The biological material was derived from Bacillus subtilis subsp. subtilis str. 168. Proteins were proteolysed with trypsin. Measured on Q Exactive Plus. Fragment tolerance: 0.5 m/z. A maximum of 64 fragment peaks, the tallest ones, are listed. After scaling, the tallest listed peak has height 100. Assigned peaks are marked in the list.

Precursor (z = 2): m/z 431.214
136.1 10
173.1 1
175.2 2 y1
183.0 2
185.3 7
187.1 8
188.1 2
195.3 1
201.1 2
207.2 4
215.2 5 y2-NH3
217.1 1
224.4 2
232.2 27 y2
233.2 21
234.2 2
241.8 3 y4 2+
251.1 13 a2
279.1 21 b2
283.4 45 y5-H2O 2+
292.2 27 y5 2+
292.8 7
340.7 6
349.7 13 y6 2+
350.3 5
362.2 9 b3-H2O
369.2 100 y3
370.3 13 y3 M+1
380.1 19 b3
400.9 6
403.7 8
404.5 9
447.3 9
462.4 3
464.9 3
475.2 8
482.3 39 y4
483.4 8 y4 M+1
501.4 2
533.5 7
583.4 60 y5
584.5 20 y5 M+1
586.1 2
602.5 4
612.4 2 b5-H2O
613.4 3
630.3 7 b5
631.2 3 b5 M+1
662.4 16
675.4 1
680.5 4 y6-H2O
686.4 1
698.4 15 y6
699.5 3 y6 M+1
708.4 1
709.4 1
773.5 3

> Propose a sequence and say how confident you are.
- YDTIHGR | confident

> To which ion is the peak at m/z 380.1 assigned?
Ion b3 is the peak at m/z 380.1: the first 3 residues (YDT), charge 1+.

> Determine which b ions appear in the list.
b2, b3 and b5.

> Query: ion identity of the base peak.
m/z 369.2 = y3; the last 3 residues (HGR), charge 1+.

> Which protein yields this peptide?
Glyceraldehyde-3-phosphate dehydrogenase 2 (gapB, O34425), residues 47 to 53.